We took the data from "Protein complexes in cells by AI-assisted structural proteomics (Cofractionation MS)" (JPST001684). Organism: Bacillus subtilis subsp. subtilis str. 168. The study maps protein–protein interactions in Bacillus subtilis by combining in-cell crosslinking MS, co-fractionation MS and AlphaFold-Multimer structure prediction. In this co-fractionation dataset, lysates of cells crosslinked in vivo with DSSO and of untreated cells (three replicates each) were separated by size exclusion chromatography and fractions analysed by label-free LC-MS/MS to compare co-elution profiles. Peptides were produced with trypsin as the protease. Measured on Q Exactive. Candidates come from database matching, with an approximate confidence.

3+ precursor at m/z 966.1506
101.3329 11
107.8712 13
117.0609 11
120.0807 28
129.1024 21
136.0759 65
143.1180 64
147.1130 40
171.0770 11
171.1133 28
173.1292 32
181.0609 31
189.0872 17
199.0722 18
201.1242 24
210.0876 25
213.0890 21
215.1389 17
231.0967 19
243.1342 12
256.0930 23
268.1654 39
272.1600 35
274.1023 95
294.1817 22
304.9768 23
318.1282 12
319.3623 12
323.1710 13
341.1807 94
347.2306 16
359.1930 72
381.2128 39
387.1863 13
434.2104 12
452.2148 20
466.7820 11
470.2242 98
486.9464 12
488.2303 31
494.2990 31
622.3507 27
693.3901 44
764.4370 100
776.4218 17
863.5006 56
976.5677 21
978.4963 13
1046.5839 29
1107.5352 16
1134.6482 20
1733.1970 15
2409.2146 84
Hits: {"ESGITPDFTAGHSLGEYSALVAAGALSFK": "fairly high, 90%"}
Mods: none; Calculated mass: 2895.4291 Da; Error: +0.3 ppm; Share of listed intensity explained: 70%; Bonds covered: 13 of 28; Protein match: Malonyl CoA-acyl carrier protein transacylase (fabD, P71019); Residues whose order the peaks leave open: E1-G3, P6-Y17, S18-A19, G24-A25
Annotation:
120.0807,immonium F
129.1024,y1-H2O+
136.0759,immonium Y
143.1180,internal GI-CO
147.1130,y1+
171.1133,internal GI
173.1292,internal SL-CO
189.0872,a2+
199.0722,b2-H2O+
201.1242,internal SL
215.1389,internal IT
256.0930,b3-H2O+
272.1600,internal GIT
274.1023,b3+
294.1817,y2+
359.1930,a4+
381.2128,y3+
387.1863,b4+
470.2242,b5-H2O+
488.2303,b5+
494.2990,y4+
622.3507,y6+
693.3901,y7+
764.4370,y8+
863.5006,y9+
976.5677,y10+
1134.6482,y12+
2409.2146,y24+